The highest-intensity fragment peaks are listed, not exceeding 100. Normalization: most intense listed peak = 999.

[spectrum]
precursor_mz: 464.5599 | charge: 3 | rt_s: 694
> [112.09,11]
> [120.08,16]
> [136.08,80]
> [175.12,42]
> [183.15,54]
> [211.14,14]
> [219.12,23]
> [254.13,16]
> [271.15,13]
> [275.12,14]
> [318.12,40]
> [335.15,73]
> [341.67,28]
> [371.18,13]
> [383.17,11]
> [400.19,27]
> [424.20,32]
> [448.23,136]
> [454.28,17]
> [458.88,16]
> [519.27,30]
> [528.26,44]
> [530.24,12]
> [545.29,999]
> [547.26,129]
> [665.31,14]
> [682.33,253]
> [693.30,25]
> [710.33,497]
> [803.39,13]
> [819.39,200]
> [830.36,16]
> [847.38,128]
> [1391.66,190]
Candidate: NREFYHPIC[+57.0215]R
Probability: 99%
Mods: carbamidomethylation on C9
Formula: C61H90N20O16S
Error: +1.0 ppm
Share of listed intensity explained: 98%
Bond coverage: 8 of 9
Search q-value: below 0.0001
Source protein: Leukotriene A(4) hydrolase (SMACR_06601, A0A8S9A0U2)
Position in protein: 646-655
Protein's organism: Sordaria macrospora
Measured neutral mass: 1390.658 Da
Residues the ladder does not order: N1-R2
Assigned peaks: 545.29 [y4], 710.33 [b5], 682.33 [a5], 819.39 [a6], 1391.66 [prec], 448.23 [y3], 547.26 [b4], 847.38 [b6], 136.08 [immonium Y], 335.15 [y2], 183.15 [int. PI-CO], 528.26 [y4-NH3], 175.12 [y1], 318.12 [y2-NH3], 424.20 [b6++], 519.27 [a4], 341.67 [y5++], 400.19 [b3], 693.30 [b5-NH3], 830.36 [b6-NH3], 254.13 [b2-NH3], 458.88 [prec-NH3+++], 120.08 [immonium F], 211.14 [int. PI], 371.18 [int. PIC[+57.0215]], 271.15 [b2], 530.24 [b4-NH3], 383.17 [b3-NH3], 112.09 [immonium R-NH3]

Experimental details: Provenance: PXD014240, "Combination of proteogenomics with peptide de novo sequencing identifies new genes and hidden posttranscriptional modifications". Sampled organism(s): Sordaria macrospora. Conditions of this sample: strain: R19027 (wild type); genotype: wild type; genome: PRJNA391581; material: mycelium; time: 7 days; medium: BMM liquid medium; method: trypsin digestion, pH 8. Digested with trypsin.